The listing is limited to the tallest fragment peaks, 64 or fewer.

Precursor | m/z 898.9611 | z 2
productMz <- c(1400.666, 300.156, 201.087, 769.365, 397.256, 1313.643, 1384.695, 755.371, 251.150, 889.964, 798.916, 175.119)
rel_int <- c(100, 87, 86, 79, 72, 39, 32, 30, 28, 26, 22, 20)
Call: AEVLASSSDRPTADHLK
Chance of being right: 0.90
Theoretical neutral mass: 1795.9064 Da; Intensity explained: 87%; Backbone bonds with an ion: 5 of 16; Source protein: Transcription termination factor Rho (rho, Q1D9H4); Precursor neutral mass: 1795.908 Da
Matched peaks:
397.256	y3
1313.643	y12
798.916	y15++
201.087	b2
300.156	b3
1400.666	b14
769.365	b15++
889.964	p-H2O++
251.150	internal HL

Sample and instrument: Organism of origin: Myxococcus xanthus DK 1622. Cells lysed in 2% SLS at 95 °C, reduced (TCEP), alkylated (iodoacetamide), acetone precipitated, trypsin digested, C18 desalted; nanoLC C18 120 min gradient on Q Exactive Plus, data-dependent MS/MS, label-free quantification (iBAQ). Sample conditions: strain: DK1622 derivative. For digestion, trypsin was used.